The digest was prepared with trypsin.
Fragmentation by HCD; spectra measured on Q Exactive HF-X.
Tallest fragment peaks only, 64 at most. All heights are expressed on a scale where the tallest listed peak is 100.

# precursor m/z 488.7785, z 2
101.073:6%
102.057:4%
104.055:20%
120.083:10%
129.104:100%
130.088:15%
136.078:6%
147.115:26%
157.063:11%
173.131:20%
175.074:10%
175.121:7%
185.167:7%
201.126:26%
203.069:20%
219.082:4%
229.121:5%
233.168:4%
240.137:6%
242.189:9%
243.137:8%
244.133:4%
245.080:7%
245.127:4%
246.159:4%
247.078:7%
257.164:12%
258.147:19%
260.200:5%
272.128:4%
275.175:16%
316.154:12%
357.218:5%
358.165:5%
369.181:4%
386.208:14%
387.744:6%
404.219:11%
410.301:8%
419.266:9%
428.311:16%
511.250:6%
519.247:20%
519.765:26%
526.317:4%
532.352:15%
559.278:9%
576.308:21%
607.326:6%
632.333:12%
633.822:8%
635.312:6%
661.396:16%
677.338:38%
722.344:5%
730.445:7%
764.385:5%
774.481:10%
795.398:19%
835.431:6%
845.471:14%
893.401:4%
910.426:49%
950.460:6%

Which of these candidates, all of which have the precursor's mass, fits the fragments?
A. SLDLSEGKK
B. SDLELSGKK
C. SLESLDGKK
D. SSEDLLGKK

Chosen: B (SDLELSGKK). The counts of b and y ions that match are 4 for A, 8 for B, 2 for C and 2 for D.

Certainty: 0.99
Peaks accounted for:
mz,ion
102.057,immonium E
129.104,y1-H2O
130.088,y1-NH3
147.115,y1
175.074,a2
203.069,b2
240.137,internal LSG-H2O
258.147,internal LSG
316.154,b3
358.165,internal DLE
387.744,y7 2+
419.266,y4
532.352,y5
661.396,y6
774.481,y7